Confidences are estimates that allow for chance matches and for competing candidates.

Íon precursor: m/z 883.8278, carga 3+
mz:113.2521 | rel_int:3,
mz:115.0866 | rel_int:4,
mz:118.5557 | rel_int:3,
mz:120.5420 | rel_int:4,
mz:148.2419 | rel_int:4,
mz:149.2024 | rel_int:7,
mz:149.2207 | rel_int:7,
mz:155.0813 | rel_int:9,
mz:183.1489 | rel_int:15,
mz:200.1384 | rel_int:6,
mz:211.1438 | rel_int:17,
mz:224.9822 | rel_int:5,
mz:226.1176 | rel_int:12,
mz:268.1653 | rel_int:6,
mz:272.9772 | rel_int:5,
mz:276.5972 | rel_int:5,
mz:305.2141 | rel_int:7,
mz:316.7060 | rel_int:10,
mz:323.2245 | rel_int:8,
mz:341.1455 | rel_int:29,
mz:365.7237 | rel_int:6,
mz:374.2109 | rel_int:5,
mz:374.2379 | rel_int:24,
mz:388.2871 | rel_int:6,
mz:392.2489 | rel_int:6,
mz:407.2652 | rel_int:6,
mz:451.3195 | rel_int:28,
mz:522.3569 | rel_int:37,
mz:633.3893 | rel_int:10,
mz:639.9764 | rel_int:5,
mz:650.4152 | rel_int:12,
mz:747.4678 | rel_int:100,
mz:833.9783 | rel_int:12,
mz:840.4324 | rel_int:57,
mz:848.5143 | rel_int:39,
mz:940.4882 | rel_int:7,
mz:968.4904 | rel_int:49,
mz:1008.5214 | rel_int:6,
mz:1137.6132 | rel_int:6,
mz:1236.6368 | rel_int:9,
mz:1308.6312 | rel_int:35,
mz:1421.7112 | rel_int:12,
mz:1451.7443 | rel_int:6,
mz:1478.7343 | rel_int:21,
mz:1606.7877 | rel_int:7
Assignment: NLRVNAGDQPGADLGPLITPQAK[+304.2071] (very likely, 90%)
Mods: a TMTpro tag on K23
Formula: C109[13C]7H194N32[15N]2O36
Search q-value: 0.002
Protein: Methylmalonate-semialdehyde/malonate-semialdehyde dehydrogenase [acylating], mitochondrial (Aldh6a1, Q9EQ20)
Organism: Mus musculus
Observed mass: 2648.462 Da
Assigned peaks:
747.4678,y4
840.4324,b8
968.4904,b9
848.5143,y5
522.3569,y2
1308.6312,b13
341.1455,int(DQP)
451.3195,y1
374.2379,y4^2
1478.7343,b15
211.1438,int(PL)
183.1489,int(PL-CO)
1421.7112,b14
650.4152,y3
226.1176,int(QP)
633.3893,y3-NH3
155.0813,int(PG)
305.2141,cleaved tag
365.7237,y4-NH3^2
268.1653,int(LGP)
200.1384,a2

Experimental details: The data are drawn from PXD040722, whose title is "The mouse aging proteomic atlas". Source organism: Mus musculus. The enzyme used for digestion was trypsin. Measured on Orbitrap Fusion Lumos.